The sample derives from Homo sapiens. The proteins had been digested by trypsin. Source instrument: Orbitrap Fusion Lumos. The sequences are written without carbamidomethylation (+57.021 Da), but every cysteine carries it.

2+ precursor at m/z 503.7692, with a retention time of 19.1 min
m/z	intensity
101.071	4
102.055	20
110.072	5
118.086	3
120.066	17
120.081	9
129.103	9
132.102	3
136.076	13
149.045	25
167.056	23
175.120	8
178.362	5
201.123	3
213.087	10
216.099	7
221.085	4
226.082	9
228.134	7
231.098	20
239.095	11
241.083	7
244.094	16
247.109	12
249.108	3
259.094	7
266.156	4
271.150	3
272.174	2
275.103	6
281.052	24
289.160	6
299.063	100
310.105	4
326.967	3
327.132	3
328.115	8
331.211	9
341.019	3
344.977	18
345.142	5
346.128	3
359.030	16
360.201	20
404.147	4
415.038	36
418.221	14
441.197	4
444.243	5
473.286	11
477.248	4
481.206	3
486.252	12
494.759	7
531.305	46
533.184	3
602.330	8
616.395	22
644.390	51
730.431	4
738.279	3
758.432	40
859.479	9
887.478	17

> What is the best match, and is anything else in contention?
RNFILDQT
Confidence in the match: strong, 95%
Also possible: none

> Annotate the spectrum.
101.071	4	Imm-Q
102.055	20	y1-H2O+
110.072	5	?
118.086	3	?
120.066	17	y1+
120.081	9	Imm-F
129.103	9	?
132.102	3	?
136.076	13	?
149.045	25	?
167.056	23	?
175.120	8	?
178.362	5	?
201.123	3	?
213.087	10	?
216.099	7	?
221.085	4	?
226.082	9	?
228.134	7	?
231.098	20	y2-NH3+
239.095	11	?
241.083	7	?
244.094	16	?
247.109	12	?
249.108	3	?
259.094	7	?
266.156	4	b4++
271.150	3	b2+
272.174	2	?
275.103	6	?
281.052	24	?
289.160	6	?
299.063	100	?
310.105	4	?
326.967	3	?
327.132	3	?
328.115	8	?
331.211	9	?
341.019	3	?
344.977	18	?
345.142	5	y3-H2O+
346.128	3	y3-NH3+
359.030	16	?
360.201	20	?
404.147	4	?
415.038	36	?
418.221	14	b3+
441.197	4	?
444.243	5	b7++
473.286	11	?
477.248	4	?
481.206	3	?
486.252	12	?
494.759	7	?
531.305	46	b4+
533.184	3	?
602.330	8	?
616.395	22	a5+
644.390	51	b5+
730.431	4	?
738.279	3	?
758.432	40	?
859.479	9	a7+
887.478	17	b7+

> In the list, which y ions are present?
y1.

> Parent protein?
Heterogeneous nuclear ribonucleoprotein U (HNRNPU, Q00839), residues 575 to 582.